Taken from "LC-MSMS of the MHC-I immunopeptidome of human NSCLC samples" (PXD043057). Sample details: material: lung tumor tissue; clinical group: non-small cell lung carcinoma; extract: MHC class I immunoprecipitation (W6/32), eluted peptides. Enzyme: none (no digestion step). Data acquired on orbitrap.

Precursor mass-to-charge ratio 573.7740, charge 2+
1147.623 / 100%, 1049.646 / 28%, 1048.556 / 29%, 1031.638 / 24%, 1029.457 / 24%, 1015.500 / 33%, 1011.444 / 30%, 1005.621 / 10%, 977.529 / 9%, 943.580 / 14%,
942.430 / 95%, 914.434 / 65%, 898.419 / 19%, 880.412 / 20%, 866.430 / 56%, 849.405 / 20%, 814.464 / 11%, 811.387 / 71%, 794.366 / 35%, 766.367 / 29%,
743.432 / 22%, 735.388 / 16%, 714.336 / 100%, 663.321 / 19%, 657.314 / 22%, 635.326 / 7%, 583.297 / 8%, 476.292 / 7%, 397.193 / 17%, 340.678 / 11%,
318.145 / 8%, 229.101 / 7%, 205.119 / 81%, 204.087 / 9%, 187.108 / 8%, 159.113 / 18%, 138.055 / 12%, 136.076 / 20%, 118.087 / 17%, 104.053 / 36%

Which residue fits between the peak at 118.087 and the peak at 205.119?
A residue mass of 87.032, that of serine (S), matches the observed gap of 87.032.

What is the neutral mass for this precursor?
Taking the proton mass 1.00728 off the m/z and then multiplying by 2 gives 1145.533 Da.

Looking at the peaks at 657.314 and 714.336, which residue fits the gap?
That is a gap of 57.022, so it matches glycine (G) (residue mass 57.021).

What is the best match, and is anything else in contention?
MPRTGNGPMSV
Posterior probability: 0.99
Lower-ranked matches: n/a

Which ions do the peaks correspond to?
104.05 M immonium, 118.09 y1+, 187.11 y2-H2O+, 205.12 y2+, 229.10 b2+, 318.15 y3-H2O+, 397.19 b8-H2O++, 583.30 internal PRTGNG, 657.31 b6+, 714.34 b7+, 794.37 b8-NH3+, 811.39 b8+, 914.43 a9+, 942.43 b9+, 1011.44 b10-H2O+, 1015.50 y10+, 1029.46 b10+

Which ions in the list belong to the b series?
b2, b6, b7, b8, b9 and b10.

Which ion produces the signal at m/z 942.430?
You are looking at b9+ at m/z 942.430, which corresponds to the first 9 residues (MPRTGNGPM), charge 1+.